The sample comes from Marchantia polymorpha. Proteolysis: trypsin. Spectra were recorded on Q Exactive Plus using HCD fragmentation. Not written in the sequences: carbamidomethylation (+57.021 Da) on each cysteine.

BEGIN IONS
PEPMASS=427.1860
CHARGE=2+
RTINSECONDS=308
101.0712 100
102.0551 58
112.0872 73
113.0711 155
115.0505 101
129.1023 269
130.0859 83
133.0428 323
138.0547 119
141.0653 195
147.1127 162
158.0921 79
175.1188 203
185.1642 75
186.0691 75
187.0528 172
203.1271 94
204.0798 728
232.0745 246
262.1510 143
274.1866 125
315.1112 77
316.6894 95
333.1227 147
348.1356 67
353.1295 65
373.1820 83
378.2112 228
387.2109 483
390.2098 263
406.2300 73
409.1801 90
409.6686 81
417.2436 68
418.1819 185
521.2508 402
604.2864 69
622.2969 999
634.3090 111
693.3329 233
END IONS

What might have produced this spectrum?
CATMQSR, 99%

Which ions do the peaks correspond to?
101.0712 [imm(Q)], 112.0872 [imm(R-17)], 133.0428 [a1], 158.0921 [y1-17], 175.1188 [y1], 204.0798 [a2], 232.0745 [b2], 262.1510 [y2], 315.1112 [b3-18], 333.1227 [b3], 373.1820 [y3-17], 390.2098 [y3], 418.1819 [p-18^2+], 521.2508 [y4], 604.2864 [y5-18], 622.2969 [y5], 693.3329 [y6]

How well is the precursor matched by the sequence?
The deviation from the calculated m/z of 427.1864 is -0.9 ppm.

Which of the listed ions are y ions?
y1, y2, y3, y4, y5 and y6.

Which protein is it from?
Peroxidase (AXG93_3542s1010, A0A176VDV9), residues 199 to 205.